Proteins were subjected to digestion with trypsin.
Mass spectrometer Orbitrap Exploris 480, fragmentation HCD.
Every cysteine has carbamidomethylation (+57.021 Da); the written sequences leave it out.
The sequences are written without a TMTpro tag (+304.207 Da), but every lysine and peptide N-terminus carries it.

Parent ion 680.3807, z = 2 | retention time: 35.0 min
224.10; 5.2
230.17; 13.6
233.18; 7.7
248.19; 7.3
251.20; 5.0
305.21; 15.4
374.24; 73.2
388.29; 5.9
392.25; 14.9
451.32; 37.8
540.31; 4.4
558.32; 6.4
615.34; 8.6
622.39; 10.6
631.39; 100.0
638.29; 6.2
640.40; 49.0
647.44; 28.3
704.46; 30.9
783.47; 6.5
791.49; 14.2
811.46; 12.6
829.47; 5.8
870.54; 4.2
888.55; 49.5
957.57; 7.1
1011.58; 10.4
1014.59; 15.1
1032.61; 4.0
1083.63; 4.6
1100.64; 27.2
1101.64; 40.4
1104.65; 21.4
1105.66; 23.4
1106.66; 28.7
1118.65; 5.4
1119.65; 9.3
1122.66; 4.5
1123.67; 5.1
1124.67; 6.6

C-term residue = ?
Residue: lysine (K).

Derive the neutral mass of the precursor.
By the relation M = (m/z − 1.00728) × 2, M is 1358.747 Da.

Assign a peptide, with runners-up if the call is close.
S(ph)PSGPVK
How sure: 99%

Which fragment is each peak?
whole tag 305.21; y1 451.32; b3-H3PO4 558.32; b4-H3PO4 615.34; p-H3PO4^2 631.39; b3-H2O 638.29; y3 647.44; y4 704.46; y5 791.49; b6-H3PO4 811.46; y6-H2O 870.54; y6 888.55

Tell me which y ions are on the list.
y1, y3, y4, y5 and y6.

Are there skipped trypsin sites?
Zero missed sites.

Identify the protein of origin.
Ashwin (C2orf49, Q9BVC5), residues 182 to 188.

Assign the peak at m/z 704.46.
What appears at m/z 704.46 is y4, namely the last 4 residues (GPVK), charge 1+.